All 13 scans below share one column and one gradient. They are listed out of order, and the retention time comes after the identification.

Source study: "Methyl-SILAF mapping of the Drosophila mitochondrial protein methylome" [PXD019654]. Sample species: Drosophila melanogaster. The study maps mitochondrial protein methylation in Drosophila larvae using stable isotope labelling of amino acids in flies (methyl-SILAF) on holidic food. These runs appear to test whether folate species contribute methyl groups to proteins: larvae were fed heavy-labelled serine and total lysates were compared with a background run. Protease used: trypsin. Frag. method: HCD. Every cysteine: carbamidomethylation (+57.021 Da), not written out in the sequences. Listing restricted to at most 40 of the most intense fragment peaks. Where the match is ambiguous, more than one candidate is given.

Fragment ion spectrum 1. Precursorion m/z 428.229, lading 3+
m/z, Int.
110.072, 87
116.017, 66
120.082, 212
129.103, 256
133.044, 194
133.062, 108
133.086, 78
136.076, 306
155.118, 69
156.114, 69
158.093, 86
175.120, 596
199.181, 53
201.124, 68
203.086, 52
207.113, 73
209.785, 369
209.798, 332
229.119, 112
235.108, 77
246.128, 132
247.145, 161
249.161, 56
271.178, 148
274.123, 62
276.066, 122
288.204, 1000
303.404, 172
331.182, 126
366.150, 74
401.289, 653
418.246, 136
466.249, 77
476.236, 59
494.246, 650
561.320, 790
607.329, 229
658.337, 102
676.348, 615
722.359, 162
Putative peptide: KMAYLDCILR, 99%
Assignments: immonium C(cam) = 133.044, immonium Y = 136.076, y1-NH3 = 158.093, y1 = 175.120, int LD-CO = 201.124, int MA = 203.086, int AY-CO = 207.113, int LD = 229.119, int AY = 235.108, int CI-CO = 246.128, y2-NH3 = 271.178, int CI = 274.123, int DC = 276.066, y2 = 288.204, b3 = 331.182, int MAY = 366.150, y3 = 401.289, a4 = 466.249, b4-H2O = 476.236, b4 = 494.246, y4 = 561.320, b5 = 607.329, y5-H2O = 658.337, y5 = 676.348, b6 = 722.359
Retention time: 107.0 min

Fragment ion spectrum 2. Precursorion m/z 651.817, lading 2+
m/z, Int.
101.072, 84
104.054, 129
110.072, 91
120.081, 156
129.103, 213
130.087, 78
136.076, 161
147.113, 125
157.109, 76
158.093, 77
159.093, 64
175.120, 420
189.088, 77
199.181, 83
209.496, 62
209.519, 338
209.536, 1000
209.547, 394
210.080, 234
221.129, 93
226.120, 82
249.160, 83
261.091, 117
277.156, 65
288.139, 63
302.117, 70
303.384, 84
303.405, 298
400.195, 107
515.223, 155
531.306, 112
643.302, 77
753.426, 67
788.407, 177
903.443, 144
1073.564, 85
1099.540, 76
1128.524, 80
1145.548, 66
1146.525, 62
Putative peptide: RQDDGAEGLWR, 99%
Assignments: immonium Q = 101.072, y1-H2O = 157.109, y1-NH3 = 158.093, immonium W = 159.093, y1 = 175.120, b3 = 400.195, b4 = 515.223, y4 = 531.306, p-NH3++ = 643.302, y7 = 788.407, y8 = 903.443, y10 = 1146.525
Retention time: 75.7 min

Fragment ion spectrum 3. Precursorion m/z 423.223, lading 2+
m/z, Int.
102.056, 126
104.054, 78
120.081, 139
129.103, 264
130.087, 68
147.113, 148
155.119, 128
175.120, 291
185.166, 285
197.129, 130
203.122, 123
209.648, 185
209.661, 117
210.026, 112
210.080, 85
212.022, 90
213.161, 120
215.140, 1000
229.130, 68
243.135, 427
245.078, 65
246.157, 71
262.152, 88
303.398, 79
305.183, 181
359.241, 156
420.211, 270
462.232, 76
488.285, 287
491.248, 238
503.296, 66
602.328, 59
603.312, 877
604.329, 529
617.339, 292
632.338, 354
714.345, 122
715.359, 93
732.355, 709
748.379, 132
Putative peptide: IEDEIAR, 99%
Assignments: immonium E = 102.056, y1 = 175.120, a2 = 215.140, y2-NH3 = 229.130, b2 = 243.135, int ED = 245.078, y2 = 246.157, y3 = 359.241, y4 = 488.285, y5 = 603.312, y6-H2O = 714.345, y6 = 732.355
Retention time: 54.6 min

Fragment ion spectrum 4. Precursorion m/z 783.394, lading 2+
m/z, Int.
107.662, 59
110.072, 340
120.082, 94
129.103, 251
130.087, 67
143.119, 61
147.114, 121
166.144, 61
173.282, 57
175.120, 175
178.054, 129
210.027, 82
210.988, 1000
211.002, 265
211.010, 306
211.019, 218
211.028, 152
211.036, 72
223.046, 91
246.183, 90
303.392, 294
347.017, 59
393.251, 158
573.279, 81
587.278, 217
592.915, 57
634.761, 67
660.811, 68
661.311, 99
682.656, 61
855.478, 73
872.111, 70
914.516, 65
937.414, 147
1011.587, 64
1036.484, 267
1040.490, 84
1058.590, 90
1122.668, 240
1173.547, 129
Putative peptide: (-17.03)-QNSNQRPEVHFVK, 90%
Assignments: immonium H = 110.072, immonium F = 120.082, y1-H2O = 129.103, y1-NH3 = 130.087, y1 = 147.114, y2 = 246.183, y3 = 393.251, b10++ = 587.278, b11++ = 660.811, b11++ M+1 = 661.311, y7 = 855.478, b8 = 937.414, y8 = 1011.587, b9 = 1036.484, b10 = 1173.547
Retention time: 67.9 min

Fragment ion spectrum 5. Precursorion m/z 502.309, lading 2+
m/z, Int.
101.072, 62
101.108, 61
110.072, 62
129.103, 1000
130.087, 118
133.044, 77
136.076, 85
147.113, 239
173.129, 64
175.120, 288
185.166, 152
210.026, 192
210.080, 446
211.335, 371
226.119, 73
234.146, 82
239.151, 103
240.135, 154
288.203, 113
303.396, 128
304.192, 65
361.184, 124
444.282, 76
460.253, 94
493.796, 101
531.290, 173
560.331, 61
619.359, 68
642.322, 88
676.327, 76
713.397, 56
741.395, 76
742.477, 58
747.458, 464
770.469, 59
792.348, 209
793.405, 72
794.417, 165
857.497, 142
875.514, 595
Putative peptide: KQFRPLSK, 99%
Assignments: immonium Q = 101.072, a1 = 101.108, y1-H2O = 129.103, y1-NH3 = 130.087, y1 = 147.113, y2 = 234.146, b2-H2O = 239.151, b2-NH3 = 240.135, y4 = 444.282, p-NH3++ = 493.796, b4 = 560.331, a6 = 742.477, y6 = 747.458, b6 = 770.469, b7 = 857.497, y7 = 875.514
Retention time: 46.0 min

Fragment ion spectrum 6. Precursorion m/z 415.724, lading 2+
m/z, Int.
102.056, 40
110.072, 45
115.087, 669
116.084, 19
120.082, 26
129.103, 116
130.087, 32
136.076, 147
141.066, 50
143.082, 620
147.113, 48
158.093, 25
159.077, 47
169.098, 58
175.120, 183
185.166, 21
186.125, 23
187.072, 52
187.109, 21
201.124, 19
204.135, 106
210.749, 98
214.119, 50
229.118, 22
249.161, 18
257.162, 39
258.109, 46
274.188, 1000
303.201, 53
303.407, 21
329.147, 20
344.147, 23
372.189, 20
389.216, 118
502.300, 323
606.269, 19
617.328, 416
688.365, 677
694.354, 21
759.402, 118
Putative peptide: AAADLDVR, 99%
Assignments: a2 = 115.087, b2 = 143.082, y1-NH3 = 158.093, int AD-CO = 159.077, y1 = 175.120, a3 = 186.125, int AD = 187.072, int DL-CO = 201.124, b3 = 214.119, int DL = 229.118, y2-NH3 = 257.162, int AAD = 258.109, y2 = 274.188, b4 = 329.147, int DLD = 344.147, y3-NH3 = 372.189, y3 = 389.216, y4 = 502.300, y5 = 617.328, y6 = 688.365, y7 = 759.402
Retention time: 57.2 min

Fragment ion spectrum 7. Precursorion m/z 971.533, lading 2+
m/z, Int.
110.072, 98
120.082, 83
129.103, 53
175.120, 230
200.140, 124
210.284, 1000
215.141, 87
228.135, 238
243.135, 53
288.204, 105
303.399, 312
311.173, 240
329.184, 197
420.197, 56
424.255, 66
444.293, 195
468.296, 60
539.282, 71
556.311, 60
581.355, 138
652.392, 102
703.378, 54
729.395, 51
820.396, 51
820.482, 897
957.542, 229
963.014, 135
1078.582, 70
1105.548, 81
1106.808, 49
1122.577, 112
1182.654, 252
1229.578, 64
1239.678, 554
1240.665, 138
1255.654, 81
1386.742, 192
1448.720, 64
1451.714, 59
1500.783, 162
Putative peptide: NLTLNFGPQHPAAHGVLR, 99%
Assignments: immonium H = 110.072, immonium F = 120.082, y1 = 175.120, a2 = 200.140, int LT = 215.141, b2 = 228.135, y2 = 288.204, b3-H2O = 311.173, b3 = 329.184, int GPQH = 420.197, b4-H2O = 424.255, y4 = 444.293, b5-NH3 = 539.282, b5 = 556.311, y5 = 581.355, y6 = 652.392, b6 = 703.378, y8 = 820.482, y9 = 957.542, p-NH3++ = 963.014, b10-NH3 = 1105.548, b10 = 1122.577, y11 = 1182.654, y12 = 1239.678, y13 = 1386.742, y14 = 1500.783
Retention time: 96.2 min

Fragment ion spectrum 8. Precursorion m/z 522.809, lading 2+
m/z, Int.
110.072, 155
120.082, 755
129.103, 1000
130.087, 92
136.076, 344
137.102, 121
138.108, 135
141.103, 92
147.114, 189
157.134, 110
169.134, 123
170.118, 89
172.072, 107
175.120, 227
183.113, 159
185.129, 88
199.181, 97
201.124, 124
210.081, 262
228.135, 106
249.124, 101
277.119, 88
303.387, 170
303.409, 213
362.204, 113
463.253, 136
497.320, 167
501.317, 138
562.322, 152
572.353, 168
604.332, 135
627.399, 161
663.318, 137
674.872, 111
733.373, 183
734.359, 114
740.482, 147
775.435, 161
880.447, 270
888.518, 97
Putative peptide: GVINVVTTNK, 99%
Assignments: a2 = 129.103, y1-NH3 = 130.087, y1 = 147.114, y3 = 362.204, y4 = 463.253, y5 = 562.322, y7 = 775.435, y8 = 888.518
Retention time: 75.3 min

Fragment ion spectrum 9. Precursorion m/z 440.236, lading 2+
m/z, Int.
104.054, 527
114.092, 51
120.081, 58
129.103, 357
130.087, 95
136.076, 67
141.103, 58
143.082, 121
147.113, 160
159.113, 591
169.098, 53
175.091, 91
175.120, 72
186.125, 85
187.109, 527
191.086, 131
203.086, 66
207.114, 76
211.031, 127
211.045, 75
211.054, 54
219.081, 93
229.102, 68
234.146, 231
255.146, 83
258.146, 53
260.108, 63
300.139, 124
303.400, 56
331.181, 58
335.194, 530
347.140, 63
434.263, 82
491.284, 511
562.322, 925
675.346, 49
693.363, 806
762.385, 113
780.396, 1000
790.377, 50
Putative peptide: VSMAGVTSK, 99%
Assignments: immonium M = 104.054, y1-H2O = 129.103, y1-NH3 = 130.087, y1 = 147.113, a2 = 159.113, b2-H2O = 169.098, int MA-CO = 175.091, b2 = 187.109, int SM-CO = 191.086, int MA = 203.086, int SM = 219.081, y2 = 234.146, int GVT = 258.146, int MAG = 260.108, b3-H2O = 300.139, y3 = 335.194, int SMAG = 347.140, y4 = 434.263, y5 = 491.284, y6 = 562.322, y7-H2O = 675.346, y7 = 693.363, y8-H2O = 762.385, y8 = 780.396
Retention time: 57.4 min

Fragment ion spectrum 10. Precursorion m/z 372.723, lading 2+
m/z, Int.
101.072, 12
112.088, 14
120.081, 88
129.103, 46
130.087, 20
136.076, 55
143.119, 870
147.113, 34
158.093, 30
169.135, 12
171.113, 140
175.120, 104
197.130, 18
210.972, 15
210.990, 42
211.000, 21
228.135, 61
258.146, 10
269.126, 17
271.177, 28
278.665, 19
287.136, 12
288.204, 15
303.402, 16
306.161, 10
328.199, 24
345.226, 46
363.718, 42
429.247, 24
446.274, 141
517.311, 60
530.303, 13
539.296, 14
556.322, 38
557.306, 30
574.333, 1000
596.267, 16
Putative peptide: GIGATGLR, 99%
Assignments: immonium R-NH3 = 112.088, a2 = 143.119, y1-NH3 = 158.093, b2 = 171.113, y1 = 175.120, b3 = 228.135, y2-NH3 = 271.177, y6-H2O++ = 278.665, int GATG = 287.136, y2 = 288.204, y3-NH3 = 328.199, y3 = 345.226, p-H2O++ = 363.718, y4-NH3 = 429.247, y4 = 446.274, y5 = 517.311, y6-H2O = 556.322, y6-NH3 = 557.306, y6 = 574.333
Retention time: 59.8 min

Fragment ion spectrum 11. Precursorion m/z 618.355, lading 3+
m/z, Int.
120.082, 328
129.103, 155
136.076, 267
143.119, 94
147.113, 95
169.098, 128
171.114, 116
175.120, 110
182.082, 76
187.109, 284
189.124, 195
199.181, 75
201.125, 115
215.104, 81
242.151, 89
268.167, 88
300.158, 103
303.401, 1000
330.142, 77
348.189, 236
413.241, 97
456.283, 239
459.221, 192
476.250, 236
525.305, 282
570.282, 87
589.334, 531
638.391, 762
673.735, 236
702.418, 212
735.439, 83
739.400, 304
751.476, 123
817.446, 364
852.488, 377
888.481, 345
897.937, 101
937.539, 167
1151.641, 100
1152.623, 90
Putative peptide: DVPKAVEILADIIQNSK, 99%
Assignments: y1-H2O = 129.103, y1 = 147.113, a2 = 187.109, b2 = 215.104, int AVE = 300.158, int QNS = 330.142, y3 = 348.189, int AVEI = 413.241, y4-NH3 = 459.221, y4 = 476.250, int PKAVE = 525.305, y5 = 589.334, int PKAVEI = 638.391, y6 = 702.418, b7 = 739.400, y7 = 817.446, b8 = 852.488, y8 = 888.481, b11 = 1151.641
Retention time: 143.5 min

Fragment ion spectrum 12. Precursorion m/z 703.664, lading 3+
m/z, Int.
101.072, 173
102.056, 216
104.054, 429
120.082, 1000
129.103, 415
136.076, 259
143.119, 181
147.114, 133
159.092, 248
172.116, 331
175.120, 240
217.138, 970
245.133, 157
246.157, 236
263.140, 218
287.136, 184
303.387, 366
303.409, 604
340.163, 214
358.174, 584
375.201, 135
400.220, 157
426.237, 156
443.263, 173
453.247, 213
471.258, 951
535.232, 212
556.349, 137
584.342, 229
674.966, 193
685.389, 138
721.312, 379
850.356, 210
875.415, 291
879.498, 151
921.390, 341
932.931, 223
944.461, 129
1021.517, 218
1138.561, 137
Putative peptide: MLDWRFPLEAEWCEAR, 99%
Assignments: immonium E = 102.056, immonium M = 104.054, immonium F = 120.082, immonium W = 159.092, y1 = 175.120, a2 = 217.138, b2 = 245.133, y2 = 246.157, y3-NH3 = 358.174, y3 = 375.201, y4 = 535.232, y5 = 721.312, y6 = 850.356, y13++ = 875.415, y7 = 921.390, y14++ = 932.931
Retention time: 137.5 min

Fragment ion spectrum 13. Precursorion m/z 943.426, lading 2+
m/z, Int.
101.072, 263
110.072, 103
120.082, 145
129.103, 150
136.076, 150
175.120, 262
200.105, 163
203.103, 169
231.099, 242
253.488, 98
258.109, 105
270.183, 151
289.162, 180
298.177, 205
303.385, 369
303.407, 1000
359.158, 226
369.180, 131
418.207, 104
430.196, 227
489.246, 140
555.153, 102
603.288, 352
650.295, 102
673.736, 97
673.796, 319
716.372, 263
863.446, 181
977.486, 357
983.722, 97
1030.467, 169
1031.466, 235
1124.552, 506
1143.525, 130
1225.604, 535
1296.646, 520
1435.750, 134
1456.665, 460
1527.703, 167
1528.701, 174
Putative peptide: TEQACATFNFLNAENR, 90%
Assignments: immonium Q = 101.072, immonium F = 120.082, y1 = 175.120, int QA = 200.105, a2 = 203.103, b2 = 231.099, int EQ = 258.109, y2 = 289.162, b3 = 359.158, y3 = 418.207, b4 = 430.196, y4 = 489.246, y5 = 603.288, y6 = 716.372, y7 = 863.446, y8 = 977.486, y9 = 1124.552, y10 = 1225.604, y11 = 1296.646, y12 = 1456.665, y13 = 1527.703, y13 M+1 = 1528.701
Retention time: 110.8 min